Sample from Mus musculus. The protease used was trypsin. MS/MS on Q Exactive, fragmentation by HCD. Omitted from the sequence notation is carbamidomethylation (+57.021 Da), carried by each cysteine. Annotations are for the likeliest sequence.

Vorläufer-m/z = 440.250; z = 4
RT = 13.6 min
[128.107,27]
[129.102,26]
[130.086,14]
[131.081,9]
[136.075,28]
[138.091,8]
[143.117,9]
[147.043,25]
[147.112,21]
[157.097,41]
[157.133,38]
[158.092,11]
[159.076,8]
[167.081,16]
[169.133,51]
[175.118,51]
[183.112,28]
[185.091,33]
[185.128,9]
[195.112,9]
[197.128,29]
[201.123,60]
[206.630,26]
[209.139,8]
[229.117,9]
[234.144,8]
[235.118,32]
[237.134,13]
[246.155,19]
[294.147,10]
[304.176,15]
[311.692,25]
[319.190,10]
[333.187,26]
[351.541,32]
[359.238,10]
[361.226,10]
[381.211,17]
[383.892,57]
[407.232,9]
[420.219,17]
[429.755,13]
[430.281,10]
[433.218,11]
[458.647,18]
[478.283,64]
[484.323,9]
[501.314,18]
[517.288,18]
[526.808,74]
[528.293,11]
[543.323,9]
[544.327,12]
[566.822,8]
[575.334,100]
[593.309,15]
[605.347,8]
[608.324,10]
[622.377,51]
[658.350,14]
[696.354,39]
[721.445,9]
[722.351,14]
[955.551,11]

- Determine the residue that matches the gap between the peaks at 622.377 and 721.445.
  The gap comes to 99.068. The residue that fits is valine (V), residue mass 99.068.

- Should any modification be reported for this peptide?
  No, nothing to report.

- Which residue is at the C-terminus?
  R, that is, arginine.

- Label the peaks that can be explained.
  175.12 = y_1 +R | 622.38 = y_5 | 311.69 = y_5(2+) | 721.45 = y_6 +V | 361.23 = y_6(2+) | 429.76 = y_7(2+) +H | 955.55 = y_8 +P | 478.28 = y_8(2+) | 319.19 = y_8(3+) | 526.81 = y_9(2+) +P | 351.54 = y_9(3+) | 575.33 = y_10(2+) +P | 383.89 = y_10(3+) | 229.12 = b_2 +EV | 158.09 = y_1-NH3 | 605.35 = y_5-NH3 | 566.82 = y_10-NH3(2+) | 608.32 = b_12-H2O(2+) | 201.12 = a_2 | 157.10 = internal PS-CO | 167.08 = internal PS-H2O | 169.13 = internal VP-CO | 185.09 = internal PS | 195.11 = internal PP | 197.13 = internal VP | 209.14 = internal HV-CO | 235.12 = internal PH | 237.13 = internal HV | 381.21 = internal VPSP | 528.29 = internal PPPHV

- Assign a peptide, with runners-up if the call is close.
  EVPSPVPPPHVPPRPR (confident)

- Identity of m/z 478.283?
  m/z 478.283, ion y_8(2+), the last 8 residues (PHVPPRPR), charge 2+.

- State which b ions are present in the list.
  b2.